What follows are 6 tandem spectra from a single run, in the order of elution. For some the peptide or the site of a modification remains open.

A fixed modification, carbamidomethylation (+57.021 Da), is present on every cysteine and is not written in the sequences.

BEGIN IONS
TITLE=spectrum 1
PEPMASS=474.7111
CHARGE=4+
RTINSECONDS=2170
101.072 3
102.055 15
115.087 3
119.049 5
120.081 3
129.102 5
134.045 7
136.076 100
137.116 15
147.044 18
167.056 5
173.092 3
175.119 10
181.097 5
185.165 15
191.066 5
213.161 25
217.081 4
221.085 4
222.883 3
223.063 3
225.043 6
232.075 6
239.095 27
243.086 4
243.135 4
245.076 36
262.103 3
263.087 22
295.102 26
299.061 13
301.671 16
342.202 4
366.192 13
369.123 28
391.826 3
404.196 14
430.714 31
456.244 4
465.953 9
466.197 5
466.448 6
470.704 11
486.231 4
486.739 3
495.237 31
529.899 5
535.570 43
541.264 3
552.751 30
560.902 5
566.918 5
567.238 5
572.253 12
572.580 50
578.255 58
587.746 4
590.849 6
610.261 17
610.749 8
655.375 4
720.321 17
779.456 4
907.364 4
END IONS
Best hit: YQRNDDDEEEAARER (prob. 99%)
Peak annotations:
* 101.072 = immonium Q
* 102.055 = immonium E
* 136.076 = immonium Y
* 175.119 = y1
* 217.081 = DE-28 internal
* 245.076 = DE internal
* 301.671 = y5^2
* 366.192 = y6^2
* 430.714 = y7^2
* 486.231 = y8-18^2
* 495.237 = y8^2
* 535.570 = y13^3
* 552.751 = y9^2
* 578.255 = y14^3
* 610.261 = y10^2
* 907.364 = b7

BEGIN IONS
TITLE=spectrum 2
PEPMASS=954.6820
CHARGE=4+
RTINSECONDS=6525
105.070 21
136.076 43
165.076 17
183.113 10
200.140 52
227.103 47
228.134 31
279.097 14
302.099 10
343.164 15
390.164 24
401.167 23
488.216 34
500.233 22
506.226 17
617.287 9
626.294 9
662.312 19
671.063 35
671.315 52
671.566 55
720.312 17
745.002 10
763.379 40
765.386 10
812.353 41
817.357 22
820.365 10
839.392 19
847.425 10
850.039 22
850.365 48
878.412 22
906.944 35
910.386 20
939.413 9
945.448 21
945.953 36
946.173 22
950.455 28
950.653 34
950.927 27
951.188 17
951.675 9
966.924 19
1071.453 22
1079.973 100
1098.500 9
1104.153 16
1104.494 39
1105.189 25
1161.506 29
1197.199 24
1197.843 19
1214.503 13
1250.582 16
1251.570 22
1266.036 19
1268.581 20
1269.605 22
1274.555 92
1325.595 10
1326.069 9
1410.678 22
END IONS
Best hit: QVYDPKYCLTPEYPELGEPAHNHHAHN[Deamidated]YYNSA (prob. 40%) / QVYDPKYCLTPEYPELGEPAHNHHAHNYYN[Deamidated]SA (prob. 30%) / QVYDPKYCLTPEYPELGEPAHN[Deamidated]HHAHNYYNSA (prob. 20%)
The fragments leave the site open.
Peak annotations (first sequence):
* 136.076 = immonium Y
* 200.140 = a2
* 228.134 = b2
* 488.216 = b4-18
* 506.226 = b4
* 626.294 = b10-17^2
* 720.312 = y19^3
* 763.379 = PKYCLT internal
* 817.357 = y14^2
* 850.039 = y22^3
* 910.386 = y16^2
* 966.924 = y17^2
* 1071.453 = y19-17^2
* 1079.973 = y19^2
* 1104.153 = y28^3
* 1104.494 = y28^3 M+1
* 1161.506 = y20^2
* 1214.503 = y10
* 1250.582 = b10-18
* 1251.570 = b10-17
* 1266.036 = y22-17^2
* 1274.555 = y22^2

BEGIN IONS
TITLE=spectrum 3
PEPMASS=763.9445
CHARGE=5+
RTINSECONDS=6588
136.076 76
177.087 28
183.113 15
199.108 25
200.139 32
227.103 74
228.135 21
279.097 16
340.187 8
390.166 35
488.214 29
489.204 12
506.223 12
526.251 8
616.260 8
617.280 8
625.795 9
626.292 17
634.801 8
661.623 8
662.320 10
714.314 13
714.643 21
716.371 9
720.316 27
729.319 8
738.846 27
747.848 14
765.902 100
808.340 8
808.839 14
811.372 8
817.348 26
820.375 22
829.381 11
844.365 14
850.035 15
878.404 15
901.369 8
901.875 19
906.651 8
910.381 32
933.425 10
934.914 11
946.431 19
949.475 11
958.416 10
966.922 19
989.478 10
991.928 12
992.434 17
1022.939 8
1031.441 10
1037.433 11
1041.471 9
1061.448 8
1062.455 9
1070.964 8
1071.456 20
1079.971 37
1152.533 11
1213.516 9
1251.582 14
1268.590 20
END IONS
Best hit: QVYDPKYCLTPEYPELGEPAHN[Deamidated]HHAHNYYNSA (prob. 55%) / QVYDPKYCLTPEYPELGEPAHNHHAHNYYN[Deamidated]SA (prob. 15%) / QVYDPKYCLTPEYPELGEPAHNHHAHN[Deamidated]YYNSA (prob. 15%)
The fragments leave the site open.
Peak annotations (first sequence):
* 136.076 = immonium Y
* 177.087 = y2
* 199.108 = TP internal
* 200.139 = a2
* 227.103 = PE internal
* 228.135 = b2
* 279.097 = YD internal
* 340.187 = PEL internal
* 390.166 = PEY internal
* 488.214 = b4-18
* 489.204 = y12^3
* 506.223 = b4
* 526.251 = PELGE internal
* 616.260 = PEYPE internal
* 625.795 = b10-18^2
* 626.292 = b10-17^2
* 634.801 = b10^2
* 720.316 = y19^3
* 738.846 = b12-18^2
* 747.848 = b12^2
* 808.340 = y14-18^2
* 808.839 = y14-17^2
* 817.348 = y14^2
* 820.375 = b13-18^2
* 829.381 = b13^2
* 850.035 = y22^3
* 901.369 = y16-18^2
* 901.875 = y16-17^2
* 910.381 = y16^2
* 933.425 = b15-18^2
* 958.416 = y17-17^2
* 966.922 = y17^2
* 1022.939 = y18-17^2
* 1031.441 = y18^2
* 1037.433 = b8-17
* 1070.964 = y19-18^2
* 1071.456 = y19-17^2
* 1079.971 = y19^2
* 1213.516 = y10
* 1251.582 = b10-17
* 1268.590 = b10

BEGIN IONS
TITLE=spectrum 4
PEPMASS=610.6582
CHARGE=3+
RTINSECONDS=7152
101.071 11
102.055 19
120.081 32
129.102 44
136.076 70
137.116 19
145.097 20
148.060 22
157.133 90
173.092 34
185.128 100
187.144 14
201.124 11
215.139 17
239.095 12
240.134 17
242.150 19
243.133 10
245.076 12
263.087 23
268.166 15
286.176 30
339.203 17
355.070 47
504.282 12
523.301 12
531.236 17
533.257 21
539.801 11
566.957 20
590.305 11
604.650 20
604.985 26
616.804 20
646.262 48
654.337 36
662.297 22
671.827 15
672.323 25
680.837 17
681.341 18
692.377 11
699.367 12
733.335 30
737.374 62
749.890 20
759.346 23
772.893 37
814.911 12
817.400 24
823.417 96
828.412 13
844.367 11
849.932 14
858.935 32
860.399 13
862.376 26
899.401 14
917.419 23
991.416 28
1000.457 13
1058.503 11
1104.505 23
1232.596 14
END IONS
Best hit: LATALQKLEEAEKAADE (prob. 99%)
Peak annotations:
* 101.071 = immonium Q
* 102.055 = immonium E
* 145.097 = AT-28 internal
* 148.060 = y1
* 157.133 = a2
* 173.092 = AT internal
* 185.128 = b2
* 215.139 = LE-28 internal
* 242.150 = LQ internal
* 243.133 = LE internal
* 245.076 = y2-18
* 263.087 = y2
* 268.166 = b3-18
* 286.176 = b3
* 339.203 = b4-18
* 533.257 = y5
* 604.650 = p-18^3
* 604.985 = p-18^3 M+1
* 616.804 = y11^2
* 662.297 = y6
* 671.827 = y12-18^2
* 672.323 = y12-17^2
* 680.837 = y12^2
* 681.341 = y12^2 M+1
* 733.335 = y7
* 737.374 = y13^2
* 772.893 = y14^2
* 814.911 = y15-17^2
* 823.417 = y15^2
* 844.367 = y8-18
* 849.932 = y16-18^2
* 858.935 = y16^2
* 862.376 = y8
* 991.416 = y9
* 1104.505 = y10
* 1232.596 = y11

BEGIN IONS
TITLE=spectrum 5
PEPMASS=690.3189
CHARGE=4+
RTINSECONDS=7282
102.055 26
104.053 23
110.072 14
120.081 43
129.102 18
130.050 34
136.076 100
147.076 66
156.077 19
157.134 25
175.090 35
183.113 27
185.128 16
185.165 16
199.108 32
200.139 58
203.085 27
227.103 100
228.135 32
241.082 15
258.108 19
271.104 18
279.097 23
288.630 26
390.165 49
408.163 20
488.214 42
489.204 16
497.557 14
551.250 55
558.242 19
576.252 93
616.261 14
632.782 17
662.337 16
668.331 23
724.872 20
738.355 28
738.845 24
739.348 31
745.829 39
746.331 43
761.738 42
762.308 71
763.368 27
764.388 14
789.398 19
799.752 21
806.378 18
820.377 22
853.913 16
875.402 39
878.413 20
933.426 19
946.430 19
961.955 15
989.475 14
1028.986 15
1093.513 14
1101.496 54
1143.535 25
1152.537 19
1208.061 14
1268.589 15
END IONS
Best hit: QVYDPKYCLTPEYPELGEPAHN[Deamidated]H (prob. 90%)
Peak annotations:
* 102.055 = immonium E
* 110.072 = immonium H
* 136.076 = immonium Y
* 156.077 = y1
* 199.108 = TP internal
* 200.139 = a2
* 227.103 = PE internal
* 228.135 = b2
* 271.104 = y2
* 279.097 = YD internal
* 288.630 = y5^2
* 390.165 = PEY internal
* 408.163 = y3
* 488.214 = b4-18
* 489.204 = b4-17
* 497.557 = y13^3
* 551.250 = y10^2
* 576.252 = y5
* 616.261 = PEYPE internal
* 632.782 = y11^2
* 662.337 = PKYCL internal
* 738.845 = b12-18^2
* 739.348 = b12-18^2 M+1
* 745.829 = y13^2
* 746.331 = y13^2 M+1
* 762.308 = y7
* 820.377 = b13-18^2
* 875.402 = y8
* 933.426 = b15-18^2
* 1101.496 = y10
* 1268.589 = b10

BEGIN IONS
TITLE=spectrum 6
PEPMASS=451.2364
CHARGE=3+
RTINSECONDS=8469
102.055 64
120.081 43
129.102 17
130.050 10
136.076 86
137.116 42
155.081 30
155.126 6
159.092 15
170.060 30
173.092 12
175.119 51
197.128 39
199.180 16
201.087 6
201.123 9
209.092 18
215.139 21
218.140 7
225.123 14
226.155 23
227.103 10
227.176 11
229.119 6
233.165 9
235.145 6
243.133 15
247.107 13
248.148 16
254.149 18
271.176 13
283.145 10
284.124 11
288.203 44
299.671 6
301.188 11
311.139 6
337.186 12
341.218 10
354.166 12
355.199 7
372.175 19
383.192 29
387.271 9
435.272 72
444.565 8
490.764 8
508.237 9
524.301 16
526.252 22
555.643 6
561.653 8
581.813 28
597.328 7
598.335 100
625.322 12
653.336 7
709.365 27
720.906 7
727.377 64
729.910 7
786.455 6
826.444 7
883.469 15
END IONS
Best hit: ELEPGVEYFIR (prob. 99%)
Peak annotations:
* 102.055 = a1
* 120.081 = immonium F
* 136.076 = immonium Y
* 155.081 = PG internal
* 175.119 = y1
* 201.123 = VE-28 internal
* 209.092 = EP-18 internal
* 215.139 = a2
* 218.140 = y3^2
* 225.123 = b2-18
* 227.103 = EP internal
* 229.119 = VE internal
* 243.133 = b2
* 254.149 = PGV internal
* 271.176 = y2-17
* 283.145 = YF-28 internal
* 284.124 = EPG internal
* 288.203 = y2
* 299.671 = y4^2
* 311.139 = YF internal
* 354.166 = b3-18
* 372.175 = b3
* 383.192 = EPGV internal
* 435.272 = y3
* 490.764 = y8^2
* 508.237 = b5-18
* 526.252 = b5
* 597.328 = a6
* 598.335 = y4
* 625.322 = b6
* 709.365 = y5-18
* 727.377 = y5
* 826.444 = y6
* 883.469 = y7

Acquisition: The biological material was derived from Homo sapiens. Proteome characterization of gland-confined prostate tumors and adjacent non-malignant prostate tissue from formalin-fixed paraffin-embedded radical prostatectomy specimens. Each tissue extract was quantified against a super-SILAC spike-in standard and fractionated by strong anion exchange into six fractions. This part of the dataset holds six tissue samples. Sample details: material: FFPE prostate tissue; extract: whole cell protein extract; method: super-SILAC spike-in, SAX fractionation, Q Exactive. The fragmentation method was HCD.